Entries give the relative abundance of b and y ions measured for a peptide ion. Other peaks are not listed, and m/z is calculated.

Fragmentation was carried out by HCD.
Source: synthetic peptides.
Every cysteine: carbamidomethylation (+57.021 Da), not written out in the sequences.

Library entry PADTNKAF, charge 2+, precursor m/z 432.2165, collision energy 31
166.086 [100.0] "y1"
169.097 [70.0] "b2"
237.123 [47.0] "y2"
284.124 [72.0] "b3"
349.677 [40.0] "b7^2"
365.218 [53.0] "y3"
385.172 [27.0] "b4"
499.215 [30.0] "b5"
580.309 [20.0] "y5"
627.310 [27.0] "b6"
695.336 [34.0] "y6"
766.373 [51.0] "y7"

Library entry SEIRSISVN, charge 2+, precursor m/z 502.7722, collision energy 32
133.061 [100.0] "y1"
217.082 [9.0] "b2"
232.129 [14.0] "y2"
486.267 [6.0] "b4"
573.299 [10.0] "b5"
675.378 [8.0] "y6"
686.383 [20.0] "b6"
773.415 [73.0] "b7"
788.462 [13.0] "y7"
872.484 [53.0] "b8"

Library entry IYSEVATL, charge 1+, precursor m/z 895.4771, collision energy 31
233.150 [27.0] "y2"
277.155 [100.0] "b2"
304.187 [9.0] "y3"
364.187 [49.0] "b3"
403.255 [6.0] "y4"
493.229 [67.0] "b4"
592.298 [26.0] "b5"
663.335 [14.0] "b6"
764.383 [7.0] "b7"

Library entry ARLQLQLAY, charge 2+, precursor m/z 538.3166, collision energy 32
182.081 [64.0] "y1"
228.146 [2.0] "b2"
235.148 [3.0] "b4^2"
253.118 [30.0] "y2"
291.690 [13.0] "b5^2"
341.230 [2.0] "b3"
355.719 [25.0] "b6^2"
366.202 [2.0] "y3"
412.261 [10.0] "b7^2"
469.288 [24.0] "b4"
582.372 [27.0] "b5"
710.431 [100.0] "b6"
823.515 [63.0] "b7"
894.552 [45.0] "b8"

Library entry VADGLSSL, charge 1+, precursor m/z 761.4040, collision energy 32
132.102 [6.0] "y1"
171.113 [34.0] "b2"
219.134 [21.0] "y2"
286.140 [100.0] "b3"
306.166 [22.0] "y3"
343.161 [63.0] "b4"
456.245 [36.0] "b5"
543.277 [12.0] "b6"
591.298 [6.0] "y6"
630.309 [4.0] "b7"